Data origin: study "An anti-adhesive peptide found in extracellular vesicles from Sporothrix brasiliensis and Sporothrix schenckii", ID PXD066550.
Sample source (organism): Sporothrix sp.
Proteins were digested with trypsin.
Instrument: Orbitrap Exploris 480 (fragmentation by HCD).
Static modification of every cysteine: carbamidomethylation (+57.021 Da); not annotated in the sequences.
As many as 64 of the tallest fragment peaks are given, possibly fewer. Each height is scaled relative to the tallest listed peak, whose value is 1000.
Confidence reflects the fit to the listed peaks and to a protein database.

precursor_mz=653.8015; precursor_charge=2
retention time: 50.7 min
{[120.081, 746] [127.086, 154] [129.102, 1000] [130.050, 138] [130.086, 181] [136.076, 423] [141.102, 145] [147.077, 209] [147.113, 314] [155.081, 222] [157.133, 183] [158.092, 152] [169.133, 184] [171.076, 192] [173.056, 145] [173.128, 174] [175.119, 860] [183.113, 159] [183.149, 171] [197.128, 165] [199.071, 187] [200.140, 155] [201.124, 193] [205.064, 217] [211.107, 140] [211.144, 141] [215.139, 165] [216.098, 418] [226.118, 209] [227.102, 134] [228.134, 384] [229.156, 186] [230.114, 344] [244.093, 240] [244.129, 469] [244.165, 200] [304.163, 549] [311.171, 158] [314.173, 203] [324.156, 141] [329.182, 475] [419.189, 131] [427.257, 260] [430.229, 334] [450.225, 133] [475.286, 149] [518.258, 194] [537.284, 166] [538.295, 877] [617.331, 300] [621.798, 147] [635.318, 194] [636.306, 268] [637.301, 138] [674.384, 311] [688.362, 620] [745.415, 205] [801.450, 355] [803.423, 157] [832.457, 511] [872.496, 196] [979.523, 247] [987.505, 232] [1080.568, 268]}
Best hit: M[+15.9949]GDDALAVVDER
P(correct): 0.99
Modified residues: oxidation on M1; Precursor error: +1.0 ppm; Explained intensity: 23%; Bonds covered: 10 of 11; Precursor neutral mass: 1305.588 Da
Assignments: 158.092 = y(1)-NH3 | 175.119 = y(1) | 205.064 = b(2) | 304.163 = y(2) | 314.173 = internal VVD | 419.189 = y(3) | 518.258 = y(4) | 617.331 = y(5) | 688.362 = y(6) | 801.450 = y(7) | 872.496 = y(8) | 987.505 = y(9)